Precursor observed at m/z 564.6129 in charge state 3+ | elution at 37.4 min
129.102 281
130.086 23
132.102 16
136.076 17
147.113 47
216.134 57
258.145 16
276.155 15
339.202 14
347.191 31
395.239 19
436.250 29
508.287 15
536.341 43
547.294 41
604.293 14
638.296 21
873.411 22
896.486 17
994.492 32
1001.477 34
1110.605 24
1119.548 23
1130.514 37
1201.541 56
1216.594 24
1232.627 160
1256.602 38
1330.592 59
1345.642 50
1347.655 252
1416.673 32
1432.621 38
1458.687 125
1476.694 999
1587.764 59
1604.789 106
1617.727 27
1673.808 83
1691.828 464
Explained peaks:
147.113 → y1 +K
276.155 → y2 +E
347.191 → y3 +A
604.293 → y5 +QE
1119.548 → y9
1232.627 → y10 +I
1347.655 → y11 +D
1476.694 → y12 +E
1604.789 → y13 +K
216.134 → b2 +SK
1216.594 → b10
1345.642 → b11 +E
1416.673 → b12 +A
129.102 → y1-H2O
130.086 → y1-NH3
258.145 → y2-H2O
1458.687 → y12-H2O
1587.764 → y13-NH3
1691.828 → prec
Peptide: SKEDIERMVQEAEK
Match confidence: high, 99%
Calculated monoisotopic mass: 1690.8196 Da | Mass error: -1.6 ppm | Backbone bonds with an ion: 10 of 13 | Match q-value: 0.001 | From protein: Heat shock cognate 71 kDa protein (HSPA8, P11142) | Residues: 511-524 | Taxon: Homo sapiens | Residues whose order the peaks leave open: E6-V9

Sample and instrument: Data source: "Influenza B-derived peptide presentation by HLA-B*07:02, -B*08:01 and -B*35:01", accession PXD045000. Organism(s): Homo sapiens. Sample conditions: strain: C1R.B*07:02; material: B-lymphoblastoid cells; genotype: transfected with HLA-B*07:02; treatment: uninfected; extract: HLA class I peptides immunopurified with W6/32 antibody; fraction: pool 7. Digestion: none; peptides measured without protease treatment. What were the spectra measured on? Q Exactive.